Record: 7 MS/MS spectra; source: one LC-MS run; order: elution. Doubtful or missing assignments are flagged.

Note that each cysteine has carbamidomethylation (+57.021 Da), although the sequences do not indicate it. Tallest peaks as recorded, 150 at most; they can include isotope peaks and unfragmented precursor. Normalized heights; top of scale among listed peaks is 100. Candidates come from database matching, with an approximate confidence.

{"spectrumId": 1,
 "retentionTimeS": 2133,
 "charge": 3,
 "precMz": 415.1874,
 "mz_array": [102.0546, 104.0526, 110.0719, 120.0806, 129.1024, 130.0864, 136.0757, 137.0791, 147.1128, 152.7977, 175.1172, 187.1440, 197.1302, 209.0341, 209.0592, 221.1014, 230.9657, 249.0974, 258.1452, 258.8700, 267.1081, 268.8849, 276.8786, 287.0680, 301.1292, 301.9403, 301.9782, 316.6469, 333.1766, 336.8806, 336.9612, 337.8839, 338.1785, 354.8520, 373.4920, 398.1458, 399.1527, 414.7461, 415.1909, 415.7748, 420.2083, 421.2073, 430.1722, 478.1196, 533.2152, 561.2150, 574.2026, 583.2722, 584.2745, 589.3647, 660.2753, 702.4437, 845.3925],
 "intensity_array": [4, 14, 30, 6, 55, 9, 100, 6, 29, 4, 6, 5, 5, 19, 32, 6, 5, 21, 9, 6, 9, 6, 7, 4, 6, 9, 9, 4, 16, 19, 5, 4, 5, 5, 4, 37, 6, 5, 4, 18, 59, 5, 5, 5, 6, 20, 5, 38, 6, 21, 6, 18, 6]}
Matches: {"MEHYVYSGEK at M+1": "99%"}
Identified fragments: 102.05 is Imm-E; 104.05 is Imm-M; 110.07 is Imm-H; 129.10 is y1-18; 130.09 is y1-17; 136.08 is Imm-Y; 137.08 is Imm-Y isotope; 147.11 is y1; 249.10 is internal EH-18; 258.15 is y2-18; 267.11 is internal EH; 301.13 is internal HY; 333.18 is y3; 398.15 is b3; 399.15 is b3 isotope; 420.21 is y4; 430.17 is internal EHY; 533.22 is a4; 561.22 is b4; 583.27 is y5; 584.27 is y5 isotope; 660.28 is b5; 845.39 is y7

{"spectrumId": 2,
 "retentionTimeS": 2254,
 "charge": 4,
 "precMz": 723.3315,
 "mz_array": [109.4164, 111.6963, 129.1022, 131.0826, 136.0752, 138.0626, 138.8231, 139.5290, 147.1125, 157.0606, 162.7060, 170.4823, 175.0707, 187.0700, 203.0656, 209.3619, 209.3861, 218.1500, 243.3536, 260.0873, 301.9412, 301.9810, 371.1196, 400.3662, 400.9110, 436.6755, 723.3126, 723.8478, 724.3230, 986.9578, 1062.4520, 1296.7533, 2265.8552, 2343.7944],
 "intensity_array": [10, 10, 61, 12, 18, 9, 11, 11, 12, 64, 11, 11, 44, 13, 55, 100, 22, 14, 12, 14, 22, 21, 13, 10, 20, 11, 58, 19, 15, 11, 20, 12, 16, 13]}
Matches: {"SDGEEQEAAKEPNAELKTDGENQEAAK at M+2": "45%", "SDGEEQEAAKEPN(deam)AELKTDGENQEAAK at M+1": "10%"}
Identified fragments, taking the likeliest candidate: 129.10 is y1-18; 147.11 is y1; 175.07 is a2; 203.07 is b2; 218.15 is y2; 260.09 is b3; 371.12 is b4-18

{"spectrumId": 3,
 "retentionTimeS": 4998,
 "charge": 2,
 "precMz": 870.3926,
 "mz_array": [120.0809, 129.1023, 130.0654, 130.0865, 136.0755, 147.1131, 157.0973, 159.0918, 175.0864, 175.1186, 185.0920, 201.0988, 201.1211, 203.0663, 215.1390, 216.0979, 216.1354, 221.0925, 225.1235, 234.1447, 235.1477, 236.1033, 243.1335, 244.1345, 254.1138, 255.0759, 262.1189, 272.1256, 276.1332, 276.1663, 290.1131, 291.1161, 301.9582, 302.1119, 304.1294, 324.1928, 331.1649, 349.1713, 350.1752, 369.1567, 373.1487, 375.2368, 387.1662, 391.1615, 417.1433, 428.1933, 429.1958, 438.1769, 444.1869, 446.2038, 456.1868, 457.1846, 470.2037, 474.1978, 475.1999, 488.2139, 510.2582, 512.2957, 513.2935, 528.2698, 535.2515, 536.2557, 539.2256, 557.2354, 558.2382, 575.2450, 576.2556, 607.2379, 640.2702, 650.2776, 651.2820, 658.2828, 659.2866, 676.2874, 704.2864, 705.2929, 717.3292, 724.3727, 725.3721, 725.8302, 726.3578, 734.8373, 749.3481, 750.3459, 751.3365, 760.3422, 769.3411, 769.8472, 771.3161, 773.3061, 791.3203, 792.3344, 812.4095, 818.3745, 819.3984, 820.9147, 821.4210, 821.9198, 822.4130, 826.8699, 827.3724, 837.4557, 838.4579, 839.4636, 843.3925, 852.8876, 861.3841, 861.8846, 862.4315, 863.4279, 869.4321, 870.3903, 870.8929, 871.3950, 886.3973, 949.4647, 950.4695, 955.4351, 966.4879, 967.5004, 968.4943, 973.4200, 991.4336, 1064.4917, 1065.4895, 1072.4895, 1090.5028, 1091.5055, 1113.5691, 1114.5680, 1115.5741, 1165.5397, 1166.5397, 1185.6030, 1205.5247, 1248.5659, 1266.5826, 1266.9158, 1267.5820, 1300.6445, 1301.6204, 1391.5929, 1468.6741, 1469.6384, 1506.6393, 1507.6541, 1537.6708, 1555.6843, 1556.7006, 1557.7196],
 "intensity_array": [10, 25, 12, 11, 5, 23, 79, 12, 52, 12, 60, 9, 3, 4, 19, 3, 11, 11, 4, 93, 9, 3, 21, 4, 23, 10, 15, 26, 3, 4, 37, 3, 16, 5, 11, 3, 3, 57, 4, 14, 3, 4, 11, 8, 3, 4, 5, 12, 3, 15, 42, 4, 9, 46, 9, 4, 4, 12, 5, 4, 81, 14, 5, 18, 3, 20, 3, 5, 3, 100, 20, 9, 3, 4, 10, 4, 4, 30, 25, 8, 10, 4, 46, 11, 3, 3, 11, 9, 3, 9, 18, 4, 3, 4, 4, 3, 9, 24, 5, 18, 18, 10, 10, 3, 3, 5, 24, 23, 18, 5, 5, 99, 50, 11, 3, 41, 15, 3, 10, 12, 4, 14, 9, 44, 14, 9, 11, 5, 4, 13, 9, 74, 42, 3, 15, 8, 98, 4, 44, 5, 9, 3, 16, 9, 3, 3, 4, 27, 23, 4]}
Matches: {"SPSW(ox)TTDSLVDWDSK": "90%"}
Organism: Arabidopsis thaliana
Identified fragments: 129.10 is y1-18; 130.09 is y1-17; 147.11 is y1; 157.10 is a2; 159.09 is Imm-W; 185.09 is b2; 201.12 is internal SL; 203.07 is internal DS; 216.14 is y2-18; 234.14 is y2; 235.15 is y2 isotope; 254.11 is b3-18; 262.12 is internal SW(ox)-28; 272.13 is b3; 276.13 is internal W(ox)T-28; 290.11 is internal SW(ox); 291.12 is internal SW(ox) isotope; 302.11 is internal DW; 304.13 is internal W(ox)T; 331.16 is y3-18; 349.17 is y3; 350.18 is y3 isotope; 369.16 is internal PSW(ox)-18; 373.15 is internal SW(ox)T-18; 387.17 is internal PSW(ox); 391.16 is internal SW(ox)T; 417.14 is internal DWD; 446.20 is a4; 456.19 is b4-18; 474.20 is b4; 475.20 is b4 isotope; 488.21 is internal PSW(ox)T; 535.25 is y4; 536.26 is y4 isotope; 557.24 is b5-18; 558.24 is b5-18 isotope; 575.25 is b5; 650.28 is y5; 651.28 is y5 isotope; 658.28 is b6-18; 659.29 is b6-18 isotope; 676.29 is b6; 704.29 is internal PSW(ox)TTD; 705.29 is internal PSW(ox)TTD isotope; 725.83 is y12-18^2; 734.84 is y12^2; 749.35 is y6; 750.35 is y6 isotope; 769.34 is y13-18^2; 769.85 is y13-18^2 isotope; 773.31 is b7-18; 791.32 is b7; 818.37 is y14-17^2; 826.87 is y14^2; 827.37 is y14^2 isotope; 861.38 is precursor-18^2; 861.88 is precursor-18^2 isotope; 862.43 is y7; 863.43 is y7 isotope; 870.39 is precursor^2; 870.89 is precursor^2 isotope; 871.40 is precursor^2 2nd isotope; 949.46 is y8; 950.47 is y8 isotope; 973.42 is b9-18; 991.43 is b9; 1064.49 is y9; 1065.49 is y9 isotope; 1072.49 is b10-18; 1090.50 is b10; 1091.51 is b10 isotope; 1165.54 is y10; 1166.54 is y10 isotope; 1205.52 is b11; 1248.57 is y11-18; 1266.58 is y11; 1267.58 is y11 isotope; 1391.59 is b12; 1468.67 is y12; 1506.64 is b13; 1507.65 is b13 isotope; 1537.67 is y13-18; 1555.68 is y13; 1556.70 is y13 isotope

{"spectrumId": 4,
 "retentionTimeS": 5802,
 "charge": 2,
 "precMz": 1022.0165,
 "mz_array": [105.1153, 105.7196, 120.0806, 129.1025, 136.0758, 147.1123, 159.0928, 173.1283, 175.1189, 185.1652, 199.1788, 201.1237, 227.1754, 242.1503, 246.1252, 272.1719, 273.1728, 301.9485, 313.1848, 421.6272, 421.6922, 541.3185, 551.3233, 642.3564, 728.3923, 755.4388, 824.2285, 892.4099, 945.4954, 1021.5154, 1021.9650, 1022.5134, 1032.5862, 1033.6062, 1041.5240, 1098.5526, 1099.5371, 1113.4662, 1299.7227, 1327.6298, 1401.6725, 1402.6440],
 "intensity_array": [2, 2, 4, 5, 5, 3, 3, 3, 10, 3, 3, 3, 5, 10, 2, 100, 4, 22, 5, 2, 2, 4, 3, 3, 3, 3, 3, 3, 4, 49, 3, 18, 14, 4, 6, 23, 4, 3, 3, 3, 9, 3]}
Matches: {"ILAGWTGM(ox)VGPTDLDIDPR": "90%"}
Identified fragments: 159.09 is Imm-W; 175.12 is y1; 199.18 is a2; 227.18 is b2; 242.15 is internal LAG; 272.17 is y2; 273.17 is y2 isotope; 541.32 is b5; 642.36 is b6; 728.39 is y6; 945.50 is b9; 1041.52 is y9; 1098.55 is y10; 1327.63 is y12-17; 1401.67 is y13

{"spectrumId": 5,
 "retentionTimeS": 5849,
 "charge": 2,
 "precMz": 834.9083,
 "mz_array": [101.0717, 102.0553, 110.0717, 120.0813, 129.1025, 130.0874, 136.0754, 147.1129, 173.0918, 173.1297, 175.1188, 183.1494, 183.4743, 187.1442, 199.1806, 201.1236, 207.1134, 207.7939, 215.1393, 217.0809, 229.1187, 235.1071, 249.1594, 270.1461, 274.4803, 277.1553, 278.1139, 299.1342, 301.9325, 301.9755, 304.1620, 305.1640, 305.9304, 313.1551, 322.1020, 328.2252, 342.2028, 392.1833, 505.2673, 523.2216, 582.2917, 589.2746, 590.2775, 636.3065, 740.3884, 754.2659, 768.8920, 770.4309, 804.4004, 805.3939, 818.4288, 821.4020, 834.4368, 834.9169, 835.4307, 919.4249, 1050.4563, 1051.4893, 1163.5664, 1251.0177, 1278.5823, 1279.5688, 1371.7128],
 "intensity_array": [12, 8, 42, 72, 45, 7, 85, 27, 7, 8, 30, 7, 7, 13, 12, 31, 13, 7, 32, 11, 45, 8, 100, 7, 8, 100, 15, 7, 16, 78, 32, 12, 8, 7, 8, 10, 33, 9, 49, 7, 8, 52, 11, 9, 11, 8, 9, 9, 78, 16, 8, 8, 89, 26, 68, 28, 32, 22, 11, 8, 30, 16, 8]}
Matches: {"YLIDLMDPAAGM(ox)VDK at M+1": "99%"}
Identified fragments: 129.10 is y1-18; 130.09 is y1-17; 136.08 is Imm-Y; 147.11 is y1; 249.16 is a2; 277.16 is b2; 342.20 is internal LID; 505.27 is b4; 636.31 is y6; 804.40 is y8; 919.42 is y9; 1050.46 is y10; 1163.57 is y11; 1278.58 is y12

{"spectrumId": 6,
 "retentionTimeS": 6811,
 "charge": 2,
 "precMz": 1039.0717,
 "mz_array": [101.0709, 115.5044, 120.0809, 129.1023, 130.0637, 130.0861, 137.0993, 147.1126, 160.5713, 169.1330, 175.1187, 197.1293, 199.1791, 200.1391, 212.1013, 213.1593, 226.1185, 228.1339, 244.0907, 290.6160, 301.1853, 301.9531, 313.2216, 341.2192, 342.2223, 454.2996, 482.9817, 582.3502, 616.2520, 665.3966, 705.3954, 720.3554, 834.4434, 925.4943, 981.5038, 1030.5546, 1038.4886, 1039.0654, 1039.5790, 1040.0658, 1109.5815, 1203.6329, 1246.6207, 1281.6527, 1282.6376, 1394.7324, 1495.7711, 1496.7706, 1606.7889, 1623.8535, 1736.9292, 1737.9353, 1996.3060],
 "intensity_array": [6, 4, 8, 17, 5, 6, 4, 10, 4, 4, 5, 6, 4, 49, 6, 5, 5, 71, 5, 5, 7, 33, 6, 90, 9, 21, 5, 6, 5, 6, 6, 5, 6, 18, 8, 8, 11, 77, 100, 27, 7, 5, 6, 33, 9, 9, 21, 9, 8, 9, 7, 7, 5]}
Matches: {"NILLQTIGDKFELW(diox)NLK": "85%"}
Identified fragments: 101.07 is Imm-Q; 120.08 is Imm-F; 129.10 is y1-18; 130.09 is y1-17; 147.11 is y1; 200.14 is a2; 228.13 is b2; 313.22 is a3; 341.22 is b3; 342.22 is b3 isotope; 454.30 is b4; 582.35 is b5; 665.40 is b6-18; 705.40 is y5; 834.44 is y6; 925.49 is y15^2; 981.50 is y7; 1030.55 is precursor-17^2; 1039.07 is precursor^2; 1109.58 is y8; 1281.65 is y10; 1394.73 is y11; 1495.77 is y12; 1496.77 is y12 isotope; 1606.79 is y13-17; 1623.85 is y13; 1736.93 is y14; 1737.94 is y14 isotope

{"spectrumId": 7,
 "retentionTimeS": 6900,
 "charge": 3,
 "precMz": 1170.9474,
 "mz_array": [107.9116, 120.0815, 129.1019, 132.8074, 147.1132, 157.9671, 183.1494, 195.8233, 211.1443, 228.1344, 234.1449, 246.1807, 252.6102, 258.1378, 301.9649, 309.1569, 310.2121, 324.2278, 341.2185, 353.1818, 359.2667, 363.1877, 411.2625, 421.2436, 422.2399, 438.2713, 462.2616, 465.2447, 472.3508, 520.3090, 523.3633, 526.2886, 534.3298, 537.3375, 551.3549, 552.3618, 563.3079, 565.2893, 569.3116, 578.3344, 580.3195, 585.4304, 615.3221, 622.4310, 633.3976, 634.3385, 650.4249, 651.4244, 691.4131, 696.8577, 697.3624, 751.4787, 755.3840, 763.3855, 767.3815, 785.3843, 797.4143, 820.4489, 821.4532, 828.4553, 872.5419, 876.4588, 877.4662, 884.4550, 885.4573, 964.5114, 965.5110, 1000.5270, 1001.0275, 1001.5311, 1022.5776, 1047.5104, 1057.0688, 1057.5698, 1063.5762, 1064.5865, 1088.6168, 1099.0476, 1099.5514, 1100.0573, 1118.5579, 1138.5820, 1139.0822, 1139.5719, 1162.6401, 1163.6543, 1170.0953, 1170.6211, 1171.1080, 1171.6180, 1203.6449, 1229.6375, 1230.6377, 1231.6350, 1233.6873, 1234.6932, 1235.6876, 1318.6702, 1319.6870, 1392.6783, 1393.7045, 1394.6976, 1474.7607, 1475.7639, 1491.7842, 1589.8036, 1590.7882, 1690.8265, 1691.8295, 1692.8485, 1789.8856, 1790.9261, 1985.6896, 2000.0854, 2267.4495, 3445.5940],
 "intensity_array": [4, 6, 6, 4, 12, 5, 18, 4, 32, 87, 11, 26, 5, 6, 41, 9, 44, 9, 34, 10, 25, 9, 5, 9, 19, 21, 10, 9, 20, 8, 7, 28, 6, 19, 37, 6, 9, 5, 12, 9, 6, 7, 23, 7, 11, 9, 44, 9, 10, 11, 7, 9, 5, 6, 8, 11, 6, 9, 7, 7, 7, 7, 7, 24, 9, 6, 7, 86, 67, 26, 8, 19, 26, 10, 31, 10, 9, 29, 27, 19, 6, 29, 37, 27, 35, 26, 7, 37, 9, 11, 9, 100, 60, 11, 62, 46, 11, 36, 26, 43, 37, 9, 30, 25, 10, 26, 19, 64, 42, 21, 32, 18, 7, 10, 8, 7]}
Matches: {"LHDVLLESGVVAPPNLFSEVYPQQLEATVESK at M+2": "95%"}
Identified fragments: 120.08 is Imm-F; 129.10 is y1-18; 147.11 is y1; 228.13 is internal NL; 234.14 is y2; 309.16 is y6-17^2; 363.19 is y3; 422.24 is internal PPNL; 462.26 is y4; 465.24 is b4; 563.31 is y5; 569.31 is internal PPNLF; 578.33 is b5; 615.32 is y11^2; 634.34 is y6; 691.41 is b6; 696.86 is y12^2; 697.36 is y12^2 isotope; 763.39 is y7; 820.45 is b7; 821.45 is b7 isotope; 876.46 is y8; 877.47 is y8 isotope; 964.51 is b9; 965.51 is b9 isotope; 1000.53 is b19-18^2; 1001.03 is b19-18^2 isotope; 1001.53 is b19-18^2 2nd isotope; 1063.58 is b10; 1064.59 is b10 isotope; 1138.58 is y20^2; 1139.08 is y20^2 isotope; 1162.64 is b11; 1229.64 is y11; 1230.64 is y11 isotope; 1231.64 is y11 2nd isotope; 1233.69 is b12; 1234.69 is b12 isotope; 1235.69 is b12 2nd isotope; 1392.68 is y12; 1474.76 is y13-17; 1475.76 is y13-17 isotope; 1491.78 is y13; 1690.83 is y15-17; 1691.83 is y15-17 isotope; 2000.09 is b19-18

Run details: Biological source: Arabidopsis thaliana. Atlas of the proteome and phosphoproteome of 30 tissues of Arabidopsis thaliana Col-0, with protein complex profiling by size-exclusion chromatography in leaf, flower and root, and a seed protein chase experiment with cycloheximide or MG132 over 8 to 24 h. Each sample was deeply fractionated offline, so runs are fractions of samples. The proteins had been digested by trypsin. For these measurements the instrument was Q Exactive HF and fragmentation was done by HCD.